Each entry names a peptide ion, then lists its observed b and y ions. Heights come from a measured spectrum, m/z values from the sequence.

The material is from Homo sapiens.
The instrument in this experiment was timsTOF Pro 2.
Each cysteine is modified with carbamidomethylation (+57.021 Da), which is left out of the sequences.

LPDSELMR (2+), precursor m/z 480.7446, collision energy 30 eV
306.159 / 159 [y2]
326.171 / 1000 [b3]
419.243 / 820 [y3]
548.286 / 138 [y4]
635.318 / 518 [y5]
655.330 / 400 [b6]
750.345 / 374 [y6]
847.398 / 190 [y7]

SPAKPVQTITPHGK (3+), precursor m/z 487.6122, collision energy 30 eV
256.129 / 350 [b3]
341.193 / 691 [y3]
384.224 / 691 [b4]
438.246 / 1000 [y4]
539.294 / 577 [y5]
539.306 / 708 [y10++]
580.345 / 593 [b6]
638.872 / 521 [y12++]
652.378 / 358 [y6]
687.399 / 252 [y13++]
753.425 / 382 [y7]
809.452 / 675 [b8]
881.484 / 431 [y8]
922.536 / 708 [b9]
980.552 / 772 [y9]
1023.583 / 463 [b10]
1077.605 / 626 [y10]

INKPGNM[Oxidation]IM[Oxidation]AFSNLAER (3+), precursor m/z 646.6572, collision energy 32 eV
304.162 / 274 [y2]
386.195 / 236 [b7++]
488.283 / 241 [y4]
527.753 / 118 [y9++]
551.773 / 344 [b10++]
584.295 / 425 [y10++]
602.326 / 490 [y5]
624.346 / 94 [b6]
625.307 / 599 [b11++]
689.358 / 325 [y6]
771.382 / 264 [b7]
791.871 / 1000 [y14++]
836.426 / 297 [y7]
855.919 / 439 [y15++]
884.466 / 288 [b8]
907.463 / 212 [y8]
912.940 / 363 [y16++]
1054.499 / 160 [y9]

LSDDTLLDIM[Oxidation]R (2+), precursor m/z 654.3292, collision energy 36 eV
431.177 / 710 [b4]
435.238 / 481 [y3]
532.225 / 397 [b5]
550.265 / 695 [y4]
645.309 / 664 [b6]
663.349 / 1000 [y5]
776.433 / 931 [y6]
877.481 / 76 [y7]
992.508 / 458 [y8]
1107.535 / 557 [y9]
1133.539 / 267 [b10]
1194.567 / 466 [y10]